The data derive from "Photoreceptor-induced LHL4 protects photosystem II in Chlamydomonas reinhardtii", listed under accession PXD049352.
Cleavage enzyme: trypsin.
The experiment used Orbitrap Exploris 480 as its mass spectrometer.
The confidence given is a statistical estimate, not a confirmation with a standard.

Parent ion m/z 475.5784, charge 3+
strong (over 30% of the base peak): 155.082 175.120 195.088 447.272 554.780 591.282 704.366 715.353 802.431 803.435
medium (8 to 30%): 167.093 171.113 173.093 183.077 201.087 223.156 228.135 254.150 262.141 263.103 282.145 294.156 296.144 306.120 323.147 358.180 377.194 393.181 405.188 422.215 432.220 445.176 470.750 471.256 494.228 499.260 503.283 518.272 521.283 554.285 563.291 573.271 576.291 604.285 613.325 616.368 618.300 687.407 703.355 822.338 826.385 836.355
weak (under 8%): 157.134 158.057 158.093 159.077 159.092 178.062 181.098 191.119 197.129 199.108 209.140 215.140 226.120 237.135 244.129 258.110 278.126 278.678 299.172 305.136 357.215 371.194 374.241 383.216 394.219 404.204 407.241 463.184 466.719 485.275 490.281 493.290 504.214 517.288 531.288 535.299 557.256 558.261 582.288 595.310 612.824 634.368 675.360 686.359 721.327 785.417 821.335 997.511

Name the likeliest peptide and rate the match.
EAVQGHVLPTMDK
Reliability: 99%
Alternative assignments: none found

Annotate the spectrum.
173.09: a2, 183.08: b2-18, 201.09: b2, 244.13: y2-18, 262.14: y2, 282.15: b3-18, 294.16: int(GHV), 296.14: y5^2, 299.17: int(AVQ), 323.15: int(QGH), 393.18: y3, 407.24: int(GHVL), 422.22: int(VQGH), 445.18: int(PTMD), 447.27: int(HVLP), 470.75: y8^2, 494.23: y4, 499.26: y9^2, 554.29: y10-18^2, 554.78: y10-17^2, 563.29: y10^2, 573.27: y5-18, 591.28: y5, 604.29: b6-18, 612.82: y11^2, 613.33: y11^2+i, 686.36: y6-18, 703.36: b7-18, 704.37: y6, 785.42: y7-18, 803.44: y7, 997.51: y9
Likely interfering peptide: LKNDIQPWQER [z=3] - 175.12: y1, 432.22: y3, 471.26: b4, 618.30: y4, 715.35: y5